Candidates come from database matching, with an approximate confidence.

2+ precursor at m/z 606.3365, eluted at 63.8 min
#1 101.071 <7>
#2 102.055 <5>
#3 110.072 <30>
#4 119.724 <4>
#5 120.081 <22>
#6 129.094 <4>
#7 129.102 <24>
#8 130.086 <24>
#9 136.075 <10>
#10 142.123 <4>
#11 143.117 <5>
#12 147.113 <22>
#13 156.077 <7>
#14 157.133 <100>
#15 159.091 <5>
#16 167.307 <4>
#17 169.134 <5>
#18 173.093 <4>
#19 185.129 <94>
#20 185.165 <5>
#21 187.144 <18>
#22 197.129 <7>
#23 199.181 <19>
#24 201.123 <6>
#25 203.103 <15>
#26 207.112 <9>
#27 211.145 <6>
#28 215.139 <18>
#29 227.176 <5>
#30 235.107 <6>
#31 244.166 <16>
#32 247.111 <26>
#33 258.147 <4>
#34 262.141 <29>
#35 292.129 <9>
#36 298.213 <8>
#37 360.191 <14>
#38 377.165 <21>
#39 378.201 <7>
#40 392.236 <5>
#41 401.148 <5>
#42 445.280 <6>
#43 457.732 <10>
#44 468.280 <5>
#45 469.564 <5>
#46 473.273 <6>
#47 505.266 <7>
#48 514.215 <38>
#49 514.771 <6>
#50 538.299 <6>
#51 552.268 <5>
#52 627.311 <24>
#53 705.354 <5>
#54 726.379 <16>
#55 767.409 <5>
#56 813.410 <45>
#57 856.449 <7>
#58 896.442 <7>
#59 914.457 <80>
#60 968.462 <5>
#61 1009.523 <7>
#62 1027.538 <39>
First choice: ALLTSVLHDDK
Assignment confidence: 0.99
Molecular formula: C53H90N14O18 | Theoretical neutral mass: 1210.6558 Da | Error: +2.2 ppm | Backbone bonds with an ion: 8 of 10 | Protein: Cytochrome P450 2C8 (CYP2C8, P10632) | Position in protein: 389-399 | Taxon: Homo sapiens | Residues whose order the peaks leave open: A1-L2, L7-H8
Explained peaks:
110.072 H immonium
129.102 y1-H2O
130.086 y1-NH3
147.113 y1
157.133 a2
185.129 b2
187.144 int. LT-CO
197.129 int. LT-H2O
199.181 int. LL-CO
215.139 int. LT
227.176 int. LL
262.141 y2
298.213 b3
377.165 y3
457.732 y8++
468.280 b5-H2O
505.266 y9-H2O++
627.311 y5
726.379 y6
813.410 y7
896.442 y8-H2O
914.457 y8
1009.523 y9-H2O
1027.538 y9

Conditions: Sampled organism(s): Homo sapiens. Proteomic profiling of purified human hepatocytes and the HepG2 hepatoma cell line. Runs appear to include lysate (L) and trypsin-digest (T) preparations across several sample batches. Conditions of this sample: method: Q Exactive, LC-MS/MS. The fragments were produced by HCD.